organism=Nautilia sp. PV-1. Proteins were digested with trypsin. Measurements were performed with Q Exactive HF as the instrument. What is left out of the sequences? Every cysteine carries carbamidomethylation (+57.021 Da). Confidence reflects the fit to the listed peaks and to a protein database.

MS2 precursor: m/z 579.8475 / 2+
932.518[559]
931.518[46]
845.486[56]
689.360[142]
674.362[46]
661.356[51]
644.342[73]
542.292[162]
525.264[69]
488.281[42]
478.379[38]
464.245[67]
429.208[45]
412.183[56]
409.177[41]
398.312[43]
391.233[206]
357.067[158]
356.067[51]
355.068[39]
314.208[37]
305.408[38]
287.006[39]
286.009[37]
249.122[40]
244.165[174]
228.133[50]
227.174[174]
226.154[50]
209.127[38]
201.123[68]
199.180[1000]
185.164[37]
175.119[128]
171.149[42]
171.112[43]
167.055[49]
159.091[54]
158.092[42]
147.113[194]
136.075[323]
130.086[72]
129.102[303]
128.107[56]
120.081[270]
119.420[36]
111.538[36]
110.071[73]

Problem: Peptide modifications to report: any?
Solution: No, there is none to report.

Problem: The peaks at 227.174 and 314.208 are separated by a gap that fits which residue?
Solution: Measured gap 87.034 versus residue mass 87.032: a match to serine (S).

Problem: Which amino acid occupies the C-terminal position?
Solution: Lysine, K.

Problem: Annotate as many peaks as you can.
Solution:
y1: 147.11
y2: 244.17
y3: 391.23
y8: 845.49
y9: 932.52
b2: 227.17
b3: 314.21
y1-H2O: 129.10
y1-NH3: 130.09
y2-H2O: 226.15
a2: 199.18
internal GL: 171.11
internal IS: 201.12
internal LN: 228.13
Imm-F: 120.08

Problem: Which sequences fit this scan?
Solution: IISGGLNIFPK
Confidence: 0.98

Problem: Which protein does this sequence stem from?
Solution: Protein TolB (NAMH_0327, B9L7Z2, Nautilia profundicola), residues 156 to 166.